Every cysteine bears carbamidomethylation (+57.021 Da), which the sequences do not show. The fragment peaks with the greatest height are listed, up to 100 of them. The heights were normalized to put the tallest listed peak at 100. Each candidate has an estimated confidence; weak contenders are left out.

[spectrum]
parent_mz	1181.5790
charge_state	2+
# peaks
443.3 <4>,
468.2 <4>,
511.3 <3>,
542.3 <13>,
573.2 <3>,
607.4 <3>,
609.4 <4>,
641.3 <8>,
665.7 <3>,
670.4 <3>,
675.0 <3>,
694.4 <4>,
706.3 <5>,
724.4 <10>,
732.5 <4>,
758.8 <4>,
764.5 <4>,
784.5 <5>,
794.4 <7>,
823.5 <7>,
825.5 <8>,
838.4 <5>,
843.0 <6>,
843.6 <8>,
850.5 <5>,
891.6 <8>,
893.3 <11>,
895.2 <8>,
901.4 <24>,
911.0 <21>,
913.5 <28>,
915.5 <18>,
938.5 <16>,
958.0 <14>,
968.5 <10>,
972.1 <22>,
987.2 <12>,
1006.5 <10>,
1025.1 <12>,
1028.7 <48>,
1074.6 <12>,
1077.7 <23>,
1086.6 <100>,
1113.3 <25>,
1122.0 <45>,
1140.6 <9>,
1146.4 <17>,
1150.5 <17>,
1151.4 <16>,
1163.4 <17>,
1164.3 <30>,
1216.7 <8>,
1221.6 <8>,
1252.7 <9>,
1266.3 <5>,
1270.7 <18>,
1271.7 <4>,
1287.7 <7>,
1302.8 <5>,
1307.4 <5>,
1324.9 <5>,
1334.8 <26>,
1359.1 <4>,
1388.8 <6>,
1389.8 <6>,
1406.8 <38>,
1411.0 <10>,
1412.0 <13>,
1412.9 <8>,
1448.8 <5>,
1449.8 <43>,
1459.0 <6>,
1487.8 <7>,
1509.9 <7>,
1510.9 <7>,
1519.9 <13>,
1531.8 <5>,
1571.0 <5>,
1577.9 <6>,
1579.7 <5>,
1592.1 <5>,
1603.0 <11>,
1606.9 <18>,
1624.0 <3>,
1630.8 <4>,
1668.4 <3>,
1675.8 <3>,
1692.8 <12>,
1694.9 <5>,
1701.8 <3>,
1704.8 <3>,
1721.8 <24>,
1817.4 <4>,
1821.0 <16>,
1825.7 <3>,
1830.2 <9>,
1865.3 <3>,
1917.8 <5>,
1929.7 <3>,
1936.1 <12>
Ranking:
  DVVLDVDSIK(+8)EIDENHLNDAT (99%)
Molecular formula: C93[13C]6H160N24[15N]2O40
Theoretical neutral mass: 2361.1427 Da
Intensity explained: 54%
Backbone bonds with an ion: 16 of 20
Assigned peaks: 670.4: y6, 784.5: y7, 913.5: y8, 1028.7: y9, 1270.7: y11, 1406.8: y12, 1519.9: y13, 1606.9: y14, 1721.8: y15, 1821.0: y16, 911.0: y16++, 1936.1: y17, 968.5: y17++, 1025.1: y18++, 542.3: b5, 843.6: b8, 1334.8: b12, 1449.8: b13, 1692.8: b15, 915.5: b16++, 972.1: b17++, 1086.6: b19++, 1122.0: b20++, 1252.7: y11-H2O, 1388.8: y12-H2O, 1389.8: y12-NH3, 1704.8: y15-NH3, 825.5: b8-H2O, 938.5: b9-H2O, 1074.6: y19++ or b10-H2O, 1271.7: y11 iso1

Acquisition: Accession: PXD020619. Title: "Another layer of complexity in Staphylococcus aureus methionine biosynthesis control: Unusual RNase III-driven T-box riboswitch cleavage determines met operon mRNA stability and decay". Sample species: Staphylococcus aureus subsp. aureus str. Newman. The sample: strain: Newman; material: cells; medium: chemically defined medium without methionine; treatment: methionine addition after methionine deprivation; dose: 10 mM methionine. The proteins had been digested by trypsin. Fragment m/z values are accurate only to about 0.5.